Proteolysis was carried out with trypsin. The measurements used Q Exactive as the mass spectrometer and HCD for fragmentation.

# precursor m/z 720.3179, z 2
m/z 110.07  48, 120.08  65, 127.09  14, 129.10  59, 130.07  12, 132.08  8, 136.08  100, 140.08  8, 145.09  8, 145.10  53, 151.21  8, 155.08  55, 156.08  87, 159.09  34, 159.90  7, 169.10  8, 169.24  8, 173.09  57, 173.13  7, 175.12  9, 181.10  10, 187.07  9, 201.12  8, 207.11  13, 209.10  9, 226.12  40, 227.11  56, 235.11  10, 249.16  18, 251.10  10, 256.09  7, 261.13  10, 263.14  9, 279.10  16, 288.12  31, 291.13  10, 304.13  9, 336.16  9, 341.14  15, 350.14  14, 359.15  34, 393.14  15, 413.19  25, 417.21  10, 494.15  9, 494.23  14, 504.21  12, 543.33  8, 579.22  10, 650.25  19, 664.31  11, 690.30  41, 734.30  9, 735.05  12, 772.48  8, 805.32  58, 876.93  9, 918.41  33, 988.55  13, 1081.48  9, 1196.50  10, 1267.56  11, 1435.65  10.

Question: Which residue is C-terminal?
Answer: Histidine, symbol H.

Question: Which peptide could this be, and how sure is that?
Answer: ATADYIDGGYWAH (99%)

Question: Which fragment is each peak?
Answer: {"156.08": "y1+ +H", "227.11": "y2+ +A", "413.19": "y3+ +W", "690.30": "y6+ +GGY", "805.32": "y7+ +D", "918.41": "y8+ +I", "1081.48": "y9+ +Y", "1196.50": "y10+ +D", "1267.56": "y11+ +A", "173.09": "b2+ +AT", "359.15": "b4+ +AD", "209.10": "y2-H2O+", "155.08": "b2-H2O+", "226.12": "b3-H2O+", "341.14": "b4-H2O+", "504.21": "b5-H2O+", "145.10": "a2+", "187.07": "int. AD", "251.10": "int. DY-CO", "279.10": "int. DY", "288.12": "int. TAD", "350.14": "int. ADY", "393.14": "int. DGGY", "110.07": "imm(H)", "136.08": "imm(Y)", "159.09": "imm(W)"}

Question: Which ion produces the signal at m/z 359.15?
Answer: The signal at m/z 359.15 is annotated b4+: the first 4 residues (ATAD), charge 1+.

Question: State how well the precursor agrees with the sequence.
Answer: Calculated m/z: 720.3149; error: +4.1 ppm.

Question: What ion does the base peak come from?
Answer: m/z 136.08 is assigned as imm(Y), that is, the immonium ion of tyrosine.

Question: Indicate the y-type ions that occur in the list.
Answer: y1, y2, y3, y6, y7, y8, y9, y10 and y11.